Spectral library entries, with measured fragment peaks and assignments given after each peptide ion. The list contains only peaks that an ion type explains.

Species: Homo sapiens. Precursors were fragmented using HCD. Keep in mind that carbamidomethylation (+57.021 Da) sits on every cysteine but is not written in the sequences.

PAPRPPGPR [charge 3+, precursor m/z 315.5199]
```text
141.103; 31 a2
169.098; 8 b2
175.120; 12 y1
195.113; 3 PP internal
254.162; 18 y2-H2O
262.154; 6 y5++
325.200; 1 APR internal
331.690; 3 y6-NH3++
380.218; 8 y7-NH3++
388.731; 100 y7++
409.221; 1 y4-NH3
415.737; 4 y8-NH3++
424.250; 57 y8++
426.248; 5 y4
505.290; 4 PRPPG internal
523.301; 37 y5
662.372; 2 y6-NH3
```
Conf.: very strong

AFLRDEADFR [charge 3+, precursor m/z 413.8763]
```text
120.081; 65 imm(F)
158.092; 3 y1-NH3
175.119; 8 y1
191.118; 47 a2
219.113; 8 b2
270.193; 2 LR internal
305.161; 5 y2-NH3
322.188; 100 y2
385.220; 3 LRD internal
417.261; 1 FLR internal
437.215; 7 y3
454.715; 4 y7++
502.252; 2 y8-H2O++
508.252; 5 y4
511.257; 47 y8++
514.262; 3 LRDE internal
532.288; 2 FLRD internal
575.786; 1 y9-H2O++
584.791; 22 y9++
603.328; 1 b5
619.284; 1 y5-H2O
637.295; 3 y5
704.374; 1 a6
732.369; 4 b6
752.322; 6 y6
891.398; 2 y7-NH3
```
Conf.: very strong

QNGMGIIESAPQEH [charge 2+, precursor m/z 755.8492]
```text
110.071; 6 imm(H)
156.076; 19 y1
225.098; 6 b2-H2O
226.082; 12 b2-NH3
226.118; 9 PQ internal
243.109; 13 b2
267.108; 9 y2-H2O
282.119; 6 b3-H2O
283.103; 13 b3-NH3
285.118; 13 y2
300.129; 17 b3
355.161; 21 PQE internal
360.132; 2 NGMG internal
413.160; 4 b4-H2O
414.143; 19 b4-NH3
426.197; 3 APQE internal
431.169; 4 b4
470.179; 4 b5-H2O
471.165; 48 b5-NH3
488.188; 3 b5
492.219; 4 y4-H2O
510.230; 100 y4
581.266; 16 y5
583.266; 7 b6-H2O
584.249; 22 b6-NH3
668.297; 29 y6
696.347; 4 b7-H2O
697.337; 5 b7-NH3
746.843; 33 precursor-H2O++
779.323; 13 y7-H2O
797.340; 34 y7
825.389; 4 b8-H2O
892.411; 3 y8-H2O
910.424; 60 y8
983.463; 7 b10-H2O
1023.506; 8 y9
1080.530; 30 y10
1211.572; 5 y11
1268.591; 12 y12
1337.611; 6 b13-H2O
```
Conf.: very strong